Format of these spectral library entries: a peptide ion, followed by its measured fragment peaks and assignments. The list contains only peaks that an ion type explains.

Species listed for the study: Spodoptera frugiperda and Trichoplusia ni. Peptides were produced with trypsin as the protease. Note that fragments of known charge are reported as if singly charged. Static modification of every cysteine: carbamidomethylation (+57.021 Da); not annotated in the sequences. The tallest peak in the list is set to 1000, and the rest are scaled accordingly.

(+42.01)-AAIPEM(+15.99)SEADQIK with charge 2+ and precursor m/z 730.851
147.112 : 41 y_1, 185.092 : 103 b_2, 199.107 : 46 internal PE-CO, 227.103 : 55 internal PE, 270.182 : 69 a_3, 298.175 : 38 b_3, 374.138 : 46 internal PEM(+15.99), 503.282 : 26 y_4,
574.322 : 71 y_5, 661.246 : 25 internal PEM(+15.99)SEA, 790.391 : 66 y_7, 873.432 : 60 y_8-CH4SO, 937.433 : 87 y_8, 1066.480 : 56 y_9, 1099.529 : 569 y_10-CH4SO, 1145.512 : 23 y_10-H2O,
1163.525 : 1000 y_10
Probability: 99%